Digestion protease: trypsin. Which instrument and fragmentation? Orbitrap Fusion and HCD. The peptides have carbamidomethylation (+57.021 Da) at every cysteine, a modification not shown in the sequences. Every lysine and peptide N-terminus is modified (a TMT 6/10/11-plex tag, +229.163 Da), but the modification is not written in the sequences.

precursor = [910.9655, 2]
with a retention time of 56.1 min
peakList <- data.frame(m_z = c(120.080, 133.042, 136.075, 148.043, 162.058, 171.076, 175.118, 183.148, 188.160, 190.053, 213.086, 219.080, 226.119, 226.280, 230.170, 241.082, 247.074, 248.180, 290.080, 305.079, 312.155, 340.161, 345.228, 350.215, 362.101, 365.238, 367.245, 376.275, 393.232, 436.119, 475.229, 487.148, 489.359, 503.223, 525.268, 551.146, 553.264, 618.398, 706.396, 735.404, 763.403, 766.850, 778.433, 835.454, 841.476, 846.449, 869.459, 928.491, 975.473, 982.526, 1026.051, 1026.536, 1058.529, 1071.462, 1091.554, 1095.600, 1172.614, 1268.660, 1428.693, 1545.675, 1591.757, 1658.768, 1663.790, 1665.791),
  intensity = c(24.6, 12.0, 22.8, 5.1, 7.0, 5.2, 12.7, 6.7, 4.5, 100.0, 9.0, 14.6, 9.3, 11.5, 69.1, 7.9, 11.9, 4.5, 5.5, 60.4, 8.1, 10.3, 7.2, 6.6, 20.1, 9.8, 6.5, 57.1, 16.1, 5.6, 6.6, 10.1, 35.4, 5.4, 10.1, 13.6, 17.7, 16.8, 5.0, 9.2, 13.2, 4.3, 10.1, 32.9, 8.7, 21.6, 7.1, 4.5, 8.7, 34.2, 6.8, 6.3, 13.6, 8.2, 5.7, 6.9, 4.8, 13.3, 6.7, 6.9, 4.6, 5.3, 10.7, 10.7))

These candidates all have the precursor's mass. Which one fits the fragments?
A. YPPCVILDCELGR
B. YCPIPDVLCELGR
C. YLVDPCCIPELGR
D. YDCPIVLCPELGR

The answer is YCPIPDVLCELGR, option B. b and y ions matched in the spectrum: 5 for A, 10 for B, 4 for C and 4 for D.

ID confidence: confident
Assigned peaks: 175.12: y1; 345.23: y3; 846.45: y7; 1058.53: y9; 1268.66: y11; 1428.69: y12; 393.23: b1; 553.26: b2; 763.40: b4; 975.47: b6; 365.24: a1; 525.27: a2; 735.40: a4; 133.04: immonium C(cam); 136.08: immonium Y; 230.17: intact tag